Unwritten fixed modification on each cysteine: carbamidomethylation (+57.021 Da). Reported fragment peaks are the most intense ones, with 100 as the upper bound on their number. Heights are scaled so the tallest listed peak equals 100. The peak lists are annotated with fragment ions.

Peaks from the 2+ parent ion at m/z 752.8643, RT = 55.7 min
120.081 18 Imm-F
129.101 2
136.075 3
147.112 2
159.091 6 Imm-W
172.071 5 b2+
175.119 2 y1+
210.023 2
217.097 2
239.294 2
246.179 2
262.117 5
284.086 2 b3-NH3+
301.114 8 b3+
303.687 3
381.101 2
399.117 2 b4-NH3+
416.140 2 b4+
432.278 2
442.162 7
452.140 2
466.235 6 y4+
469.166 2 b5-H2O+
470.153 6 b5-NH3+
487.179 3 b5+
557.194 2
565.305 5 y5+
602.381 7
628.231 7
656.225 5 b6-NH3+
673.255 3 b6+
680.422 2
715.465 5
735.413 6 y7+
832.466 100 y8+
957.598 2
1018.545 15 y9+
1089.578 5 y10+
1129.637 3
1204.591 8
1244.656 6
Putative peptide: NGEDAWPGIVGFSR
How sure: 99%
Molecular formula: C67H97N19O21; Calculated monoisotopic mass: 1503.7106 Da; Share of listed intensity explained: 73%; Bond coverage: 9 of 13; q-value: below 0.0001; Organism: Amycolatopsis mediterranei; Neutral mass: 1503.714 Da
Likely co-fragmented peptide: FNDGDELLGISVVK/2 at m/z 753.39, with y1+ 147.11, y2+ 246.18, b2+ 262.12, y4+ 432.28, y7+ 715.47, y9+ 957.60, y11+ 1129.64

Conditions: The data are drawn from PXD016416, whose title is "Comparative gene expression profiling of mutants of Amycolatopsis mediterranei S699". Species sampled: Amycolatopsis mediterranei S699. Sample conditions: material: cells. The protease used was trypsin. The peptides were measured on Q Exactive.